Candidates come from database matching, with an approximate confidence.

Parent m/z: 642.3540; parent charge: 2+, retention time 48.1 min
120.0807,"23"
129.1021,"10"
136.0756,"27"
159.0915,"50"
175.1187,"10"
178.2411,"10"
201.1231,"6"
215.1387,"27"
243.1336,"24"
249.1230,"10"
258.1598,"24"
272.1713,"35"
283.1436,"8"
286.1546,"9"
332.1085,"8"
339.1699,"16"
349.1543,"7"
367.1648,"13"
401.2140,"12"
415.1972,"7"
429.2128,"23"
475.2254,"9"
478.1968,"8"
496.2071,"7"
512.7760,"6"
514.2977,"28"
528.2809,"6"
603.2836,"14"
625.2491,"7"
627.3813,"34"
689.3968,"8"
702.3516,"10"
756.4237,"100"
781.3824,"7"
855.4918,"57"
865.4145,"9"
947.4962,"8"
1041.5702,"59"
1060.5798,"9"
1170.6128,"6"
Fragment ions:
mz,ion
175.1187,y1 +R
272.1713,y2 +P
401.2140,y3 +E
514.2977,y4 +I
627.3813,y5 +I
756.4237,y6 +E
855.4918,y7 +V
1041.5702,y8 +W
1170.6128,y9 +E
243.1336,b2 +LE
429.2128,b3 +W
528.2809,b4 +V
512.7760,y8-NH3++
215.1387,a2
258.1598,internal WV-CO
286.1546,internal WV
415.1972,internal EWV
159.0915,imm. W
Possible peptides:
1. LEWVEIIEPR (confident, 99%)
Molecular formula: C60H94N14O17; Calculated monoisotopic mass: 1282.6921 Da; Bonds covered: 9 of 9; Protein match: Rho GTPase-activating protein 39 (ARHGAP39, Q9C0H5); Protein positions: 28-37; Order not fixed by the main ion series: none

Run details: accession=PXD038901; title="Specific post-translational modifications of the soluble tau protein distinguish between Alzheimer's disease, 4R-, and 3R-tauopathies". Material from Homo sapiens was analysed. Recorded for this sample: material: post mortem brain cortex. Proteins were proteolysed with trypsin. Mass spectrometer: Orbitrap Fusion Lumos. Fragmentation method: HCD.